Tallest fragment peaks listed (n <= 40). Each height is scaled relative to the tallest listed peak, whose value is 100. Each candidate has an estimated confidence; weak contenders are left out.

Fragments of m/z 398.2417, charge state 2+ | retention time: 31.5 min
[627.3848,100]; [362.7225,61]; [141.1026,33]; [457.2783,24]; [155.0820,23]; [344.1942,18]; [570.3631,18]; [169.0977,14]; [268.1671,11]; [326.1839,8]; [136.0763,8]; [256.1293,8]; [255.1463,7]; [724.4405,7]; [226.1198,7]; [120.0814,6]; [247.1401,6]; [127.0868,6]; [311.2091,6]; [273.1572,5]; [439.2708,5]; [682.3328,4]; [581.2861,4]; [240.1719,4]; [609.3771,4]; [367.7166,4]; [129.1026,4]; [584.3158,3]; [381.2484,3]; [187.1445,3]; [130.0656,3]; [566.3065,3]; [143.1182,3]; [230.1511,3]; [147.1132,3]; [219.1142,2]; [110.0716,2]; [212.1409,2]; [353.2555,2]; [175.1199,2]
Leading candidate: LGPAVNPK
Conf.: fairly confident
PTMs: none
Formula: C36H62N10O10
Error: +4.8 ppm
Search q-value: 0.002
Source protein: Uncharacterized protein YLR460C (YLR460C, P54007)
Taxon: Saccharomyces cerevisiae
Measured neutral mass: 794.469 Da
Peak annotations:
* 129.1026 = y1-H2O+
* 143.1182 = a2+
* 147.1132 = y1+
* 240.1719 = a3+
* 268.1671 = b3+
* 457.2783 = y4+

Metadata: The analysed material came from Saccharomyces cerevisiae. Sample details: material: mitochondria; genotype: fmp40 deletion; method: Orbitrap Exploris 480, DDA positive mode. Protease used: trypsin. Tandem mass spectra were obtained by HCD.